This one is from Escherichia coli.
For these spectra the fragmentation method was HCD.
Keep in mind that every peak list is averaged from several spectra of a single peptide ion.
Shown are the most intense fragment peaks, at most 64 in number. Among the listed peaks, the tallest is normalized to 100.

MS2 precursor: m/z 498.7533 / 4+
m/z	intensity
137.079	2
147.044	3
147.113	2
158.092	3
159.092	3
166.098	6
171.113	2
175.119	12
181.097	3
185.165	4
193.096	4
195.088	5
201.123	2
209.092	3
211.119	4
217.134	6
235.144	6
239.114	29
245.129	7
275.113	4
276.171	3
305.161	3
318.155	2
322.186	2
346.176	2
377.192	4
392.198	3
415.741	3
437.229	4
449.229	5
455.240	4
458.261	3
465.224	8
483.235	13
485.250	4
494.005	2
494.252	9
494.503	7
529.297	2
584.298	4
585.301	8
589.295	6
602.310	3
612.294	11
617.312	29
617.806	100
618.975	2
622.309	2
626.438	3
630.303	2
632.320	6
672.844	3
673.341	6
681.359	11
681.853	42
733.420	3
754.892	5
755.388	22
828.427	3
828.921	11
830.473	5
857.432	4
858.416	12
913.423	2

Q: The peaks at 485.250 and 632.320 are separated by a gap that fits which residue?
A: The two peaks differ by 147.070; this matches phenylalanine (F), residue mass 147.068.

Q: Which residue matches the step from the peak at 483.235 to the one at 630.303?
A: The gap is 147.068, which matches phenylalanine (F), residue mass 147.068.

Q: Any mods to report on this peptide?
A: Yes, namely deamidation on Q11.

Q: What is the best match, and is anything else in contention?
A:
- HTPFFKGYRPQ(+0.98)FYFR - 99%

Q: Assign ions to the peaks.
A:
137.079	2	?
147.044	3	?
147.113	2	?
158.092	3	y1-NH3
159.092	3	?
166.098	6	?
171.113	2	?
175.119	12	y1
181.097	3	?
185.165	4	?
193.096	4	?
195.088	5	?
201.123	2	?
209.092	3	?
211.119	4	a2
217.134	6	PF-CO internal
235.144	6	?
239.114	29	b2
245.129	7	PF internal
275.113	4	?
276.171	3	FK internal
305.161	3	y2-NH3
318.155	2	b3-H2O
322.186	2	y2
346.176	2	TPF internal
377.192	4	GYR internal
392.198	3	PFF internal
415.741	3	?
437.229	4	?
449.229	5	?
455.240	4	a4
458.261	3	?
465.224	8	b4-H2O
483.235	13	b4
485.250	4	y3
494.005	2	?
494.252	9	p-H2O(4+)
494.503	7	p-NH3(4+)
529.297	2	?
584.298	4	?
585.301	8	y13(3+)
589.295	6	y8(2+)
602.310	3	a5
612.294	11	b5-H2O
617.312	29	?
617.806	100	y9(2+)
618.975	2	?
622.309	2	?
626.438	3	?
630.303	2	b5
632.320	6	y4
672.844	3	?
673.341	6	y10-NH3(2+)
681.359	11	?
681.853	42	y10(2+)
733.420	3	?
754.892	5	?
755.388	22	y11(2+)
828.427	3	?
828.921	11	y12(2+)
830.473	5	?
857.432	4	?
858.416	12	y6
913.423	2	?

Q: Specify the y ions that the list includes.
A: y1, y2, y3, y4, y6, y8, y9, y10, y11, y12 and y13.

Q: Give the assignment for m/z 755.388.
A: The ion observed at m/z 755.388 is y11(2+). It represents the last 11 residues (FKGYRPQFYFR), charge 2+.